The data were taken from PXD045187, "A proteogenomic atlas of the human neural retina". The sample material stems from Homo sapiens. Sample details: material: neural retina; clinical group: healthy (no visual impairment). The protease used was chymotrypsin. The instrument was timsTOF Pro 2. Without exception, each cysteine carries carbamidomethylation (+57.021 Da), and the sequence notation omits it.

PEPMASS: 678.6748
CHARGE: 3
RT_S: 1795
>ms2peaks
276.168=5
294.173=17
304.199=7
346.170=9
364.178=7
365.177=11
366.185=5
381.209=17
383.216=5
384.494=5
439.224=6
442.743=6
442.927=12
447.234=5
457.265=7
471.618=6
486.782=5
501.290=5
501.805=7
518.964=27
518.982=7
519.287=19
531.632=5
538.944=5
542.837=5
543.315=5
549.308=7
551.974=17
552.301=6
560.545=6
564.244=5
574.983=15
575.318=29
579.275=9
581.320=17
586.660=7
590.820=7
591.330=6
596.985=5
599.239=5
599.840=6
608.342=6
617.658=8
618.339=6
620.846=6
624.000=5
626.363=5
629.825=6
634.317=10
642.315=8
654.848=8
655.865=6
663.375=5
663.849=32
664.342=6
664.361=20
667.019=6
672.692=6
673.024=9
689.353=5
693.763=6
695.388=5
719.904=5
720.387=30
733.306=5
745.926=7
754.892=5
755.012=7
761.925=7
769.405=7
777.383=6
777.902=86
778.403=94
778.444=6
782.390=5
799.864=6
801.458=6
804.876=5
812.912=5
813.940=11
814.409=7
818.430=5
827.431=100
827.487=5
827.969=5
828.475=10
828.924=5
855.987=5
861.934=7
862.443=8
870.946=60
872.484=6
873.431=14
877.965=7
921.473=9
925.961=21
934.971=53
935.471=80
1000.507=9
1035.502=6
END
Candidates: {"DERKLGDVSPTQIDVSQF": "strong, 90%"}
Calculated monoisotopic mass: 2033.0065 Da | Residues whose order the peaks leave open: D1-D7, V8-S9, P10-Q12
Peaks accounted for:
| m/z | ion |
|---|---|
| 827.43 | b15²⁺ |
| 778.40 | b14²⁺ iso1 |
| 777.90 | b14²⁺ |
| 935.47 | b17²⁺ iso1 |
| 870.95 | b16²⁺ |
| 934.97 | b17²⁺ |
| 663.85 | b12²⁺ |
| 720.39 | b13²⁺ |
| 925.96 | b17-H2O²⁺ |
| 664.36 | b12²⁺ iso1 |
| 1000.51 | b9 |
| 673.02 | prec-NH3³⁺ |
| 862.44 | b16-NH3²⁺ |
| 654.85 | b12-H2O²⁺ |
| 814.41 | b7 |
| 769.41 | b14-NH3²⁺ |
| 590.82 | b11-H2O²⁺ |
| 861.93 | b16-H2O²⁺ |
| 664.34 | b12²⁺ iso1 |
| 591.33 | b11-H2O²⁺ iso1 |
| 672.69 | prec-H2O³⁺ |
| 818.43 | y7-H2O |